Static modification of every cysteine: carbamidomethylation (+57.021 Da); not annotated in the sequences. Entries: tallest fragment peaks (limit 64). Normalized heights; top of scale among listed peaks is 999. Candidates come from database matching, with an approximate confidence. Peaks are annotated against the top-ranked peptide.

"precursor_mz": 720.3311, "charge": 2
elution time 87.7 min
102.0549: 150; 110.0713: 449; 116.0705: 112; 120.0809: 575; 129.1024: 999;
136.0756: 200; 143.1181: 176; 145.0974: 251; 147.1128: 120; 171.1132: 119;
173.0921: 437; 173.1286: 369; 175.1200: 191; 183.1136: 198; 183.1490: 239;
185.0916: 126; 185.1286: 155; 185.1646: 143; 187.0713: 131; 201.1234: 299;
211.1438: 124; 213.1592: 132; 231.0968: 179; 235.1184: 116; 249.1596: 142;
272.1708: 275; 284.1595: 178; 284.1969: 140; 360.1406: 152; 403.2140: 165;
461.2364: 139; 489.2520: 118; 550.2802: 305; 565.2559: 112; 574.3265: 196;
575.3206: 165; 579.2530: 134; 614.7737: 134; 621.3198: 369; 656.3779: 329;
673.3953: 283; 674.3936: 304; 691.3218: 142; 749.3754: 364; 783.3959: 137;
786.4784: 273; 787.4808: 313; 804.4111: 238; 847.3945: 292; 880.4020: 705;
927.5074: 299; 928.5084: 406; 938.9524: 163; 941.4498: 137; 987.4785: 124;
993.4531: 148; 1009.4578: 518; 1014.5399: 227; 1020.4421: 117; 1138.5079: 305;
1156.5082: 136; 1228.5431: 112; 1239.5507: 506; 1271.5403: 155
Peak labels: 102.0549 [imm. E], 116.0705 [y1+], 120.0809 [imm. F], 173.1286 [a2+], 183.1136 [b2-H2O+], 201.1234 [b2+], 272.1708 [y2+], 284.1595 [b3-H2O+], 360.1406 [int(TEE)], 403.2140 [y3+], 550.2802 [y4+], 621.3198 [y5+], 749.3754 [y6+], 1009.4578 [y8+], 1020.4421 [b9-NH3+], 1138.5079 [y9+], 1239.5507 [y10+]
Potential peptides: {"VTTEEMQAFMRP": "90%"}
Mods: none
Formula: C61H98N16O20S2
Calculated monoisotopic mass: 1438.6585 Da
Mass error: -7.5 ppm
Observed mass: 1438.648 Da
Stretches of unproven order: V1-T2, E5-M6

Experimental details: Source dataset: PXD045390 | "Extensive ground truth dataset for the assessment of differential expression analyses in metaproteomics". enzyme=trypsin. How were the spectra acquired? On Orbitrap Exploris 480, using HCD.